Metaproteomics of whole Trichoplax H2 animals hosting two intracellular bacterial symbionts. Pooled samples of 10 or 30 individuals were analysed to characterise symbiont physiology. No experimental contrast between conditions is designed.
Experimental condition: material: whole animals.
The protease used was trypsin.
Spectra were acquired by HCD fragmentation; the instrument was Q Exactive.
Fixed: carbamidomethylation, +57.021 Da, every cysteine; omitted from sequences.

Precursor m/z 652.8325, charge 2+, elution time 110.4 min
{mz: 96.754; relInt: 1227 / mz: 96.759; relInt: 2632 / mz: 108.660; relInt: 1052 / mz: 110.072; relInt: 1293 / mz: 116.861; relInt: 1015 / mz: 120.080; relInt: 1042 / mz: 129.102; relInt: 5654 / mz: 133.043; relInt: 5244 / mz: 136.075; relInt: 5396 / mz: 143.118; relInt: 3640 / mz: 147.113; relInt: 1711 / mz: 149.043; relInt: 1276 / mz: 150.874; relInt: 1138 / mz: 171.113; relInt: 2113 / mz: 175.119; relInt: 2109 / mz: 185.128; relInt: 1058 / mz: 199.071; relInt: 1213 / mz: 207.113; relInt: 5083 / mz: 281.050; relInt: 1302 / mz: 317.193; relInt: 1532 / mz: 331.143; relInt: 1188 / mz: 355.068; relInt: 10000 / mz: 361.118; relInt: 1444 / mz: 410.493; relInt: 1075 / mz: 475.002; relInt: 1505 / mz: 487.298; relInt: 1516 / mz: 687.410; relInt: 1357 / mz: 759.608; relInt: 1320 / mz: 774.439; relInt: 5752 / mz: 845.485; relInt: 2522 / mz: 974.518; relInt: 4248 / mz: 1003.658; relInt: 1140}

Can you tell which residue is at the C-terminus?
Arginine, written R.

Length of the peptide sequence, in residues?
Its length is 13 residues.

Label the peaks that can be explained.
175.119 [y1 +R] | 317.193 [y3 +AA] | 487.298 [y5 +AV] | 687.410 [y7 +SL] | 774.439 [y8 +S] | 845.485 [y9 +A] | 974.518 [y10 +E] | 171.113 [b2 +VA] | 331.143 [b3 +C] | 143.118 [a2] | 361.118 [internal ACE] | 133.043 [Imm-C(cam)]

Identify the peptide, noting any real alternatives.
VACEASSLAVAAR 99%

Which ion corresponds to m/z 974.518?
Ion y10 is the peak at m/z 974.518: the last 10 residues (EASSLAVAAR), charge 1+.

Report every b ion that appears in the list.
b2 and b3.